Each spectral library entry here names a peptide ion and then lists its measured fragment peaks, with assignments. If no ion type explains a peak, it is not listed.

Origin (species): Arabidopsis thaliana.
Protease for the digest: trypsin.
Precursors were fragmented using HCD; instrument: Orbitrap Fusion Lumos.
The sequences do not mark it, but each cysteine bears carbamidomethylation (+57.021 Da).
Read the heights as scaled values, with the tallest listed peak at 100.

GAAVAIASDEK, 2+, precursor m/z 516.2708
Peak: 129.066 / 19 <b(2)>
Peak: 129.102 / 25 <y(1)-H2O>
Peak: 130.086 / 11 <y(1)-NH3>
Peak: 131.081 / 5 <internal-AS-CO>
Peak: 143.118 / 28 <internal-AV-CO>
Peak: 147.113 / 32 <y(1)>
Peak: 157.133 / 9 <internal-AI-CO>
Peak: 159.077 / 6 <internal-AS>
Peak: 171.113 / 11 <internal-AV>
Peak: 185.129 / 4 <internal-AI>
Peak: 200.103 / 73 <b(3)>
Peak: 242.150 / 11 <internal-AAV>
Peak: 256.166 / 7 <internal-AIA>
Peak: 258.145 / 21 <y(2)-H2O>
Peak: 271.177 / 21 <a(4)>
Peak: 276.156 / 15 <y(2)>
Peak: 299.171 / 20 <b(4)>
Peak: 332.109 / 5 <internal-SDE>
Peak: 391.183 / 8 <y(3)>
Peak: 478.217 / 16 <y(4)>
Peak: 549.253 / 47 <y(5)>
Peak: 662.338 / 45 <y(6)>
Peak: 733.376 / 100 <y(7)>
Peak: 832.434 / 29 <y(8)>
Peak: 903.476 / 10 <y(9)>
Probability: 0.99

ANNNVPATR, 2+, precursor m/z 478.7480
Peak: 158.092 / 3 <a(2)>
Peak: 169.060 / 7 <b(2)-NH3>
Peak: 175.118 / 8 <y(1)>
Peak: 186.087 / 10 <b(2)>
Peak: 283.103 / 4 <b(3)-NH3>
Peak: 300.132 / 3 <b(3)>
Peak: 328.162 / 3 <internal-NNV>
Peak: 347.204 / 5 <y(3)>
Peak: 386.180 / 3 <a(4)>
Peak: 397.146 / 8 <b(4)-NH3>
Peak: 414.174 / 8 <b(4)>
Peak: 444.256 / 100 <y(4)>
Peak: 543.324 / 17 <y(5)>
Peak: 657.368 / 16 <y(6)>
Peak: 754.390 / 6 <y(7)-NH3>
Peak: 771.411 / 20 <y(7)>
Probability: 0.99

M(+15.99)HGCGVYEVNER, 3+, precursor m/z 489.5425
Peak: 112.087 / 4 <imm R-NH3>
Peak: 136.075 / 100 <imm Y>
Peak: 175.118 / 32 <y(1)>
Peak: 244.092 / 6 <internal-NE>
Peak: 265.117 / 16 <internal-YE-CO>
Peak: 285.100 / 17 <b(2)>
Peak: 293.114 / 11 <internal-YE>
Peak: 304.163 / 11 <y(2)>
Peak: 401.179 / 10 <y(3)-NH3>
Peak: 418.205 / 39 <y(3)>
Peak: 495.177 / 9 <b(5)-CH4SO>
Peak: 517.273 / 75 <y(4)>
Peak: 559.176 / 55 <b(5)>
Peak: 594.248 / 20 <b(6)-CH4SO>
Peak: 628.308 / 12 <y(5)-H2O>
Peak: 630.253 / 13 <a(6)>
Peak: 646.316 / 69 <y(5)>
Peak: 658.244 / 44 <b(6)>
Peak: 809.379 / 80 <y(6)>
Peak: 821.309 / 8 <b(7)>
Probability: 0.98

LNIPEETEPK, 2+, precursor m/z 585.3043
Peak: 129.102 / 6 <y(1)-H2O>
Peak: 147.113 / 5 <y(1)>
Peak: 200.139 / 13 <a(2)>
Peak: 211.108 / 15 <b(2)-NH3>
Peak: 227.101 / 3 <internal-PE>
Peak: 228.134 / 100 <b(2)>
Peak: 244.165 / 16 <y(2)>
Peak: 341.219 / 3 <b(3)>
Peak: 356.146 / 9 <internal-PEE>
Peak: 415.201 / 15 <y(7)++>
Peak: 474.258 / 3 <y(4)>
Peak: 603.295 / 4 <y(5)>
Peak: 732.344 / 8 <y(6)>
Peak: 811.382 / 4 <y(7)-H2O>
Peak: 829.394 / 100 <y(7)>
Peak: 942.482 / 12 <y(8)>
Probability: 0.99

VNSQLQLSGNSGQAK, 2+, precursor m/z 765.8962
Peak: 129.102 / 8 <y(1)-H2O>
Peak: 147.112 / 8 <y(1)>
Peak: 186.124 / 6 <a(2)>
Peak: 197.092 / 7 <b(2)-NH3>
Peak: 202.082 / 5 <internal-NS>
Peak: 214.118 / 39 <b(2)>
Peak: 214.155 / 7 <internal-QL-CO>
Peak: 216.098 / 26 <internal-SQ>
Peak: 218.149 / 10 <y(2)>
Peak: 242.150 / 13 <internal-QL>
Peak: 283.141 / 7 <b(3)-H2O>
Peak: 301.151 / 18 <b(3)>
Peak: 312.131 / 5 <internal-NSQ-H2O>
Peak: 329.183 / 16 <y(3)-NH3>
Peak: 330.142 / 19 <internal-NSQ>
Peak: 346.210 / 6 <y(3)>
Peak: 403.231 / 14 <y(4)>
Peak: 411.199 / 15 <b(4)-H2O>
Peak: 412.185 / 14 <b(4)-NH3>
Peak: 429.207 / 9 <b(4)>
Peak: 443.225 / 11 <internal-NSQL>
Peak: 490.266 / 12 <y(5)>
Peak: 524.285 / 5 <b(5)-H2O>
Peak: 525.271 / 5 <b(5)-NH3>
Peak: 542.299 / 10 <b(5)>
Peak: 604.305 / 11 <y(6)>
Peak: 644.307 / 5 <y(7)-NH3>
Peak: 652.338 / 5 <b(6)-H2O>
Peak: 661.328 / 38 <y(7)>
Peak: 670.351 / 5 <b(6)>
Peak: 731.334 / 11 <y(8)-NH3>
Peak: 748.361 / 100 <y(8)>
Peak: 843.435 / 6 <y(9)-H2O>
Peak: 861.444 / 83 <y(9)>
Peak: 971.495 / 9 <y(10)-H2O>
Peak: 972.477 / 35 <y(10)-NH3>
Peak: 989.503 / 54 <y(10)>
Peak: 1085.568 / 9 <y(11)-NH3>
Peak: 1102.585 / 48 <y(11)>
Peak: 1317.683 / 12 <y(13)>
Probability: 0.99

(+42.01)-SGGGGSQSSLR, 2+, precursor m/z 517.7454
Peak: 115.049 / 15 <internal-GG>
Peak: 127.049 / 6 <internal-GS-H2O>
Peak: 130.049 / 7 <b(1)>
Peak: 145.060 / 4 <internal-GS>
Peak: 158.091 / 4 <y(1)-NH3>
Peak: 169.060 / 56 <b(2)-H2O>
Peak: 172.071 / 15 <internal-GGG>
Peak: 175.118 / 55 <y(1)>
Peak: 184.071 / 5 <internal-GGS-H2O>
Peak: 187.070 / 12 <b(2)>
Peak: 202.082 / 5 <internal-GGS>
Peak: 216.096 / 7 <a(3)>
Peak: 226.081 / 12 <b(3)-H2O>
Peak: 229.092 / 11 <internal-GGGG>
Peak: 244.092 / 45 <b(3)>
Peak: 259.105 / 4 <internal-GGGS>
Peak: 283.103 / 9 <b(4)-H2O>
Peak: 288.202 / 13 <y(2)>
Peak: 295.665 / 6 <y(5)++>
Peak: 301.114 / 18 <b(4)>
Peak: 330.177 / 10 <y(6)-H2O++>
Peak: 330.671 / 7 <y(6)-NH3++>
Peak: 339.184 / 8 <y(6)++>
Peak: 340.124 / 6 <b(5)-H2O>
Peak: 358.136 / 12 <b(5)>
Peak: 358.688 / 11 <y(7)-H2O++>
Peak: 367.691 / 6 <y(7)++>
Peak: 375.234 / 31 <y(3)>
Peak: 387.199 / 18 <y(8)-H2O++>
Peak: 387.695 / 4 <y(8)-NH3++>
Peak: 396.203 / 7 <y(8)++>
Peak: 415.707 / 11 <y(9)-H2O++>
Peak: 424.714 / 8 <y(9)++>
Peak: 427.156 / 5 <b(6)-H2O>
Peak: 444.220 / 14 <y(10)-H2O++>
Peak: 453.226 / 10 <y(10)++>
Peak: 462.267 / 100 <y(4)>
Peak: 508.741 / 15 <parent-H2O++>
Peak: 572.312 / 4 <y(5)-H2O>
Peak: 573.301 / 16 <y(5)-NH3>
Peak: 590.326 / 61 <y(5)>
Peak: 677.358 / 68 <y(6)>
Peak: 716.370 / 6 <y(7)-H2O>
Peak: 717.360 / 7 <y(7)-NH3>
Peak: 734.380 / 79 <y(7)>
Peak: 791.401 / 93 <y(8)>
Peak: 848.422 / 28 <y(9)>
Peak: 905.447 / 22 <y(10)>
Probability: 0.99